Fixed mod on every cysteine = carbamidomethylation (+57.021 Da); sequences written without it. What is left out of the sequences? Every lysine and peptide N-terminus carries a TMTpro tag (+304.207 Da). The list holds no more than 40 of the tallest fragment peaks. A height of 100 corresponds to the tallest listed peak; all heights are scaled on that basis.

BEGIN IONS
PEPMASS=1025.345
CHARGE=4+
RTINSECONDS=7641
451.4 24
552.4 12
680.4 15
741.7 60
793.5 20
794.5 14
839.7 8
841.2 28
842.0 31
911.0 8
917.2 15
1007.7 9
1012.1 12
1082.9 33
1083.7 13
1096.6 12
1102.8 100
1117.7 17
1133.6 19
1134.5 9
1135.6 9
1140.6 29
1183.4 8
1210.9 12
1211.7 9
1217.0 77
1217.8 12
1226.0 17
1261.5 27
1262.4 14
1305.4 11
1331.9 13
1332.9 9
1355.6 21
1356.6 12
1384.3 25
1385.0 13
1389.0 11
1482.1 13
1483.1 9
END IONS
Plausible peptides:
1) VMSVVQ[+0.9840]TKPVQTSAVTGQASTGPVTQIIQTK: 35%
2) VMSVVQTKPVQ[+0.9840]TSAVTGQASTGPVTQIIQTK: 25%
3) VMSVVQTKPVQTSAVTGQ[+0.9840]ASTGPVTQIIQTK: 10%
4) VMSVVQTKPVQTSAVTGQASTGPVTQIIQTK selected as M+1: 10%
Measured neutral mass: 4097.351 Da
Marked peaks (first sequence): 741.7 is b8^2+ | 1082.9 is b15^2+ | 1384.3 is b22^2+ | 451.4 is y1 | 1355.6 is b21^2+ | 793.5 is y4 | 1133.6 is b16^2+ | 1117.7 is y7-H2O | 680.4 is y3 | 917.2 is y15^2+ | 1331.9 is y9 | 552.4 is y2 | 1210.9 is y21^2+ | 1305.4 is b20^2+ | 1332.9 is y9 isotope

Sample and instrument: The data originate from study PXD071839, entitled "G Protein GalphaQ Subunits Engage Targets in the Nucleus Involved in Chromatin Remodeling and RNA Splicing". The sample under study is from Homo sapiens. Recorded for this sample: strain: HEK293A; material: cells; extract: streptavidin pulldown of biotinylated proteins; multiplexed conditions: Galphaq(Q209L)-TurboID, Galphaq(wild type)-TurboID, TurboID-CaaX control. Cleaved with trypsin. Spectra from Orbitrap Fusion, fragmentation method CID. Fragment masses are of low resolution, good to about 0.5 m/z.